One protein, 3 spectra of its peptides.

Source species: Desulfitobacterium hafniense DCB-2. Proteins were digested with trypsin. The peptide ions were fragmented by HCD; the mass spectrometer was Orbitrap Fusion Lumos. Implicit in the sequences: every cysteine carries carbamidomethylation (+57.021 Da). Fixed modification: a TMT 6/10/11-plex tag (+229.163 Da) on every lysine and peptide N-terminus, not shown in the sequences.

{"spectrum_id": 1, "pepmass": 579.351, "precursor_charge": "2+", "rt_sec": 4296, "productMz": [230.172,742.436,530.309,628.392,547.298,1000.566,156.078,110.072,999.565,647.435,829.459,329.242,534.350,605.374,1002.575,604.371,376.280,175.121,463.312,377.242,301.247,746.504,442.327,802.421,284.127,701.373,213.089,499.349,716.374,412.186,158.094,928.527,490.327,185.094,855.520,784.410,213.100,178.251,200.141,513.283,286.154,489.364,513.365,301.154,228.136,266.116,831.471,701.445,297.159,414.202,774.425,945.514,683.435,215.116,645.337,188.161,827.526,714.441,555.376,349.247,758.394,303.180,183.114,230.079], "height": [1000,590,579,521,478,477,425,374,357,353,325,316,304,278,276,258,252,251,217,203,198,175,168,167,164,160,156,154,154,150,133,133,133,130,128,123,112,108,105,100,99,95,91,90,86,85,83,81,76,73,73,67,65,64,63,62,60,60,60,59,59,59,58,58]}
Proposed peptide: VIADNIAGR
Assignment confidence: 99%
Marked peaks: [(230.172, "cleaved tag"), (742.436, "b5"), (530.309, "y5"), (628.392, "b4"), (829.459, "y8"), (329.242, "b1"), (175.121, "y1"), (301.247, "a1"), (442.327, "b2"), (716.374, "y7"), (158.094, "y1-NH3"), (855.520, "b6"), (513.283, "y5-NH3"), (286.154, "y3-NH3"), (513.365, "b3"), (414.202, "int(IADN)"), (215.116, "y2-NH3"), (645.337, "y6"), (827.526, "a6"), (714.441, "a5"), (303.180, "y3")]

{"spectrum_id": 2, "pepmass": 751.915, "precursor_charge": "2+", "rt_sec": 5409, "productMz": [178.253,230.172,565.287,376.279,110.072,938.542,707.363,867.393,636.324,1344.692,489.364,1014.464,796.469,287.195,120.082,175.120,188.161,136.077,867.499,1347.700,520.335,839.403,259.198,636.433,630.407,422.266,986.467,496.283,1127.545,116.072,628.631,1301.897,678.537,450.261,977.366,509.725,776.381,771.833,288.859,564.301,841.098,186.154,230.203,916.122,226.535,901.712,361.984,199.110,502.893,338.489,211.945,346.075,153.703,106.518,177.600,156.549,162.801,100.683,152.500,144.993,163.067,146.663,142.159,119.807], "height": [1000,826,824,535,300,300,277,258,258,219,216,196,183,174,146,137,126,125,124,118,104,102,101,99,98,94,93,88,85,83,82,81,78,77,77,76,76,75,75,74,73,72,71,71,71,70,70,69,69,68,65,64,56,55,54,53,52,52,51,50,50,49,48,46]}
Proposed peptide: GYDAACFLK
Assignment confidence: 99%
Marked peaks: [(230.172, "cleaved tag"), (565.287, "b3"), (376.279, "y1"), (938.542, "y6"), (707.363, "b5"), (867.393, "b6"), (636.324, "b4"), (489.364, "y2"), (1014.464, "b7"), (796.469, "y4"), (287.195, "b1"), (120.082, "Imm-F"), (136.077, "Imm-Y"), (867.499, "y5"), (839.403, "a6"), (259.198, "a1"), (636.433, "y3"), (422.266, "a2"), (986.467, "a7"), (1127.545, "b8"), (450.261, "b2")]

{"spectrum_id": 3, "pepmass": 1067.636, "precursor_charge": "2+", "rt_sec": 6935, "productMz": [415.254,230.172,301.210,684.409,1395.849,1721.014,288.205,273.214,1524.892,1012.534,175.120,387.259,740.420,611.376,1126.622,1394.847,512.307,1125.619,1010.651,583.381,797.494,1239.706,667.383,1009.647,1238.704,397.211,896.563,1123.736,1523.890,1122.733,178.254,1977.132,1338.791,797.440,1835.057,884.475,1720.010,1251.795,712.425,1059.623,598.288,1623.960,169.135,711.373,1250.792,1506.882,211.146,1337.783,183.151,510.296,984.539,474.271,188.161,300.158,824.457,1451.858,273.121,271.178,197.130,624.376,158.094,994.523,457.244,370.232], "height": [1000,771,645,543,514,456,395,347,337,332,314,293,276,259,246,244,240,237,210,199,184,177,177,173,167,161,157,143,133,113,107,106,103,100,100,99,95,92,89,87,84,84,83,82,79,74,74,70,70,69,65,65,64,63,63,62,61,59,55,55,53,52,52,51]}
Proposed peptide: ANPVEGSQIIVIPLGELR
Assignment confidence: 99%
Marked peaks: [(415.254, "b2"), (230.172, "cleaved tag"), (301.210, "b1"), (684.409, "y6"), (288.205, "y2"), (273.214, "a1"), (1012.534, "b8"), (175.120, "y1"), (387.259, "a2"), (740.420, "b5"), (611.376, "b4"), (1126.622, "b9 13C"), (1394.847, "y13"), (512.307, "b3"), (1125.619, "b9"), (1010.651, "y9 13C"), (583.381, "a4"), (797.494, "y7"), (1239.706, "b10 13C"), (667.383, "y6-NH3"), (1009.647, "y9"), (1238.704, "b10"), (397.211, "int(PLGE)"), (896.563, "y8"), (1123.736, "y10 13C"), (1523.890, "y14"), (1122.733, "y10"), (1338.791, "b11 13C"), (797.440, "b6"), (884.475, "b7"), (1720.010, "y16"), (1251.795, "y11 13C"), (712.425, "a5"), (598.288, "int(PVEGSQ)"), (169.135, "int(PV-CO)"), (1250.792, "y11"), (211.146, "int(IP)"), (1337.783, "b11"), (183.151, "int(IP-CO)"), (510.296, "int(PLGEL)"), (984.539, "a8"), (474.271, "y4"), (300.158, "int(LGE)"), (273.121, "int(GSQ)"), (271.178, "y2-NH3"), (197.130, "int(PV)"), (158.094, "y1-NH3"), (994.523, "b8-H2O"), (457.244, "y4-NH3")]

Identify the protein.
FAD-dependent pyridine nucleotide-disulphide oxidoreductase (Dhaf_0250, B8G0P9).

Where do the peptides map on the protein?
VIADNIAGR (318-326), ANPVEGSQIIVIPLGELR (491-508), GYDAACFLK (530-538).

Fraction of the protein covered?
They account for 36 of the protein's 564 residues (6%).